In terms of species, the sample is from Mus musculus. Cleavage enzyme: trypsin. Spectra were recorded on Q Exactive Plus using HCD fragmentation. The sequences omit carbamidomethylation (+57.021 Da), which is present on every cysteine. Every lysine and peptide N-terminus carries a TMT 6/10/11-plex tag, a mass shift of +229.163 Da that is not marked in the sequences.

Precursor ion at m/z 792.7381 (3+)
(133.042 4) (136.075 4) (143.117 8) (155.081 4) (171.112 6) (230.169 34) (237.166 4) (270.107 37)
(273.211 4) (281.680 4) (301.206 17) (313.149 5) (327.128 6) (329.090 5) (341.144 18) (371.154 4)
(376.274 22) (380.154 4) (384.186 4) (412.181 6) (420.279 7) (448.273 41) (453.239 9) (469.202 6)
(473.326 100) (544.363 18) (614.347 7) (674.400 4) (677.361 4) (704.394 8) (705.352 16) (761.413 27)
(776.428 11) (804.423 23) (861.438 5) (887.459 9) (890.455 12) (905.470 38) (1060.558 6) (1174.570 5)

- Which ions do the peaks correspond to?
  376.274 y1 +K | 473.326 y2 +P | 237.166 y2++ | 544.363 y3 +A | 704.394 y4 +C | 761.413 y5 +G | 890.455 y6 +E | 1060.558 y8 +GL | 301.206 b1 +A | 448.273 b2 +F | 705.352 b4 +PC | 804.423 b5 +V | 905.470 b6 +T | 1174.570 b9 +PGD | 887.459 b6-H2O | 273.211 a1 | 420.279 a2 | 677.361 a4 | 776.428 a5 | 143.117 GL-CO internal | 155.081 PG internal | 171.112 GL internal | 270.107 PGD internal | 341.144 PGDA internal | 371.154 TPGD internal | 412.181 PGDAA internal | 469.202 PGDAAG internal | 133.042 Imm-C(cam) | 230.169 tag ion

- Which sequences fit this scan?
  AFPCVTPGDAAGLEGCAPK
Match probability: 99%
Not ruled out: none

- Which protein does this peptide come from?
  Hemogen (Hemgn, Q9ERZ0), residues 281 to 299.

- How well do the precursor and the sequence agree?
  The calculated value is m/z 792.7413, and the resulting error is -4.0 ppm.